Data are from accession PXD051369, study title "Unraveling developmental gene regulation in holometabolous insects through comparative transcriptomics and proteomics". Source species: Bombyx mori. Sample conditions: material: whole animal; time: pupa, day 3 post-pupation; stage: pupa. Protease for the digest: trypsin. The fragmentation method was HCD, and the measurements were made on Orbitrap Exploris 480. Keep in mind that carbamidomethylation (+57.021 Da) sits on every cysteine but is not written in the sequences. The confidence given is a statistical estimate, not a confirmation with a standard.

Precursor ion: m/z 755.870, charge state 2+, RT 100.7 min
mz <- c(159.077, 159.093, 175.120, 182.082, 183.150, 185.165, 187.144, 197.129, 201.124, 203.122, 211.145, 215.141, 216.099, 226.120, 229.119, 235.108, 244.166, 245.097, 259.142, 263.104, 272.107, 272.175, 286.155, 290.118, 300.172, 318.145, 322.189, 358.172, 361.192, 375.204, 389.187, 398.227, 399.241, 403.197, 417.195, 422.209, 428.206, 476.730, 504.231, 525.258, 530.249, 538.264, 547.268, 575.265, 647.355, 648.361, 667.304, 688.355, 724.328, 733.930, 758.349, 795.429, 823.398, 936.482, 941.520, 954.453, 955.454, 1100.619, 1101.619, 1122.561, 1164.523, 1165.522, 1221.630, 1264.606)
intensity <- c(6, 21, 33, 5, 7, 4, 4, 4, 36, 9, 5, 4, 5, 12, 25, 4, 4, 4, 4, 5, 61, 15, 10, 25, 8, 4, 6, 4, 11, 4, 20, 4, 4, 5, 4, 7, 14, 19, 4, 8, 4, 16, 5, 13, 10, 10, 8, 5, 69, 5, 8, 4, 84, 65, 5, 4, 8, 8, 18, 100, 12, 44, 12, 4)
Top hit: ASMVWIVGEYAER
Probability: 99%
Calculated monoisotopic mass: 1509.7286 Da
Matched intensity: 64%
Bond coverage: 10 of 12
Measured neutral mass: 1509.725 Da
Stretches of unproven order: A1-S2, A11-E12
Labelled peaks:
b2+	159.077
immonium W	159.093
y1+	175.120
int. YA	235.108
b3-H2O+	272.107
int. WI-CO	272.175
y2-H2O+	286.155
b3+	290.118
int. WI	300.172
y3-NH3+	358.172
a4+	361.192
y3+	375.204
b4+	389.187
int. VWI	399.241
y7-H2O++	403.197
int. MVW	417.195
int. SMVW	504.231
y4+	538.264
a5+	547.268
b5+	575.265
y5+	667.304
b6+	688.355
y6+	724.328
y7+	823.398
y8+	936.482
y9+	1122.561
y10+	1221.630